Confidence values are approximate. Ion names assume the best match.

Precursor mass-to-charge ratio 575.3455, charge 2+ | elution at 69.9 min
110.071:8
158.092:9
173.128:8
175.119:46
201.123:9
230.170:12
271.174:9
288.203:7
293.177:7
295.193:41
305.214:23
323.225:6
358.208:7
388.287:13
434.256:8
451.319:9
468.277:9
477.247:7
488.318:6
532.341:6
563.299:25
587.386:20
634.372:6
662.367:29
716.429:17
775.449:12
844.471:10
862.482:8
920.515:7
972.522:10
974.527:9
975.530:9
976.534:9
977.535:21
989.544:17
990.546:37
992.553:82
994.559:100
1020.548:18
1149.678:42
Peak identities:
m/z 158.09: y1-NH3
m/z 175.12: y1
m/z 271.17: y2-NH3
m/z 288.20: y2
m/z 305.21: cleaved tag
m/z 358.21: y3-NH3
m/z 434.26: b1
m/z 488.32: y4
m/z 563.30: b2
m/z 587.39: y5
m/z 634.37: a3
m/z 662.37: b3
m/z 716.43: y6
m/z 775.45: b4
m/z 844.47: b5-H2O
m/z 862.48: b5
m/z 1149.68: prec
Candidates, best first:
1. [+304.2071]-EEVLSLR (0.99)
Theoretical neutral mass: 1148.6726 Da
Precursor mass error: +3.4 ppm
Explained intensity: 38%
Backbone bonds with an ion: 6 of 6
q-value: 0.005
Protein match: Conserved oligomeric Golgi complex subunit 2 (Cog2, Q921L5)
Taxon: Mus musculus
Observed mass: 1148.676 Da
Stretches of unproven order: none

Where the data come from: Species: Mus musculus. The sample: material: chondrocytes; extract: total protein (unenriched); fraction: 10. The sample was digested using trypsin. Measurements were performed with Orbitrap Fusion Lumos as the instrument.